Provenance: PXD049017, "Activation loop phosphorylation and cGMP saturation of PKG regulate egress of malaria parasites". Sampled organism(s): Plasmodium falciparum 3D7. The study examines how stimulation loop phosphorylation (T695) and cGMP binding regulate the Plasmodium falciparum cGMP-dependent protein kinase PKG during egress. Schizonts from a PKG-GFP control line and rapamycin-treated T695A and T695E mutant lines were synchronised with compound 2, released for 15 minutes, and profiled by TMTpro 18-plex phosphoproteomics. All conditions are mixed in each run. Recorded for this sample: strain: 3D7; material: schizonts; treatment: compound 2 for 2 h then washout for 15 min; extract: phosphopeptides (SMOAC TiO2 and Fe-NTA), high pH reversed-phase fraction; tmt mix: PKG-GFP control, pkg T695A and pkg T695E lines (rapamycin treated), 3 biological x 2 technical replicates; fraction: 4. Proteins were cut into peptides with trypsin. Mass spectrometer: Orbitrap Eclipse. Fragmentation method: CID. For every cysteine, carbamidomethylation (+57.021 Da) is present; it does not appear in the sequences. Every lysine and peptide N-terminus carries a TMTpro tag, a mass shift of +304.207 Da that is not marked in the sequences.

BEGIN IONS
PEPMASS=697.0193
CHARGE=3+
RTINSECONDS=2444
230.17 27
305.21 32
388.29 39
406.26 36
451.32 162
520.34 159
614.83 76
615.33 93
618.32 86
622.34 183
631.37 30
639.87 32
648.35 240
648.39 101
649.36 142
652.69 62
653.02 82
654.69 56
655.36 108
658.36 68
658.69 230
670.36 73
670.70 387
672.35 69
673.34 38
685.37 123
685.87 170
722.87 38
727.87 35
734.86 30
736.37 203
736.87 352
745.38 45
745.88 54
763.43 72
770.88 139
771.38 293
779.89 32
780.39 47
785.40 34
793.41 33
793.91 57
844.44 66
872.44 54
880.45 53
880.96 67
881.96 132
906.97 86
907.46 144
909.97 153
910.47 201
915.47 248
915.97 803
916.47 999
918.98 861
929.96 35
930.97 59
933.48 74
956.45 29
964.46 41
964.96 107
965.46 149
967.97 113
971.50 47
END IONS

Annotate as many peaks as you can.
305.21: cleaved tag | 406.26: b(1) | 451.32: y(1) | 520.34: y(2)-H3PO4 | 614.83: b(8)^2 | 615.33: b(8)^2 13C | 618.32: y(2) | 622.34: b(3) | 685.37: y(9)-H3PO4^2 | 685.87: y(9)-H3PO4^2 13C | 736.37: b(10)^2 | 736.87: b(10)^2 13C | 763.43: y(4)-H3PO4 | 770.88: b(11)-H3PO4^2 | 785.40: b(4) | 793.41: y(11)-H3PO4^2 | 793.91: y(11)-H3PO4^2 13C | 844.44: a(5) | 872.44: b(5) | 971.50: b(6)

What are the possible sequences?
- TSEYSVTRNES[Phospho]K	almost certain, 99%

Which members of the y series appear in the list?
y1 and y2.

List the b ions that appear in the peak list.
b1, b3, b4, b5, b6, b8 and b10.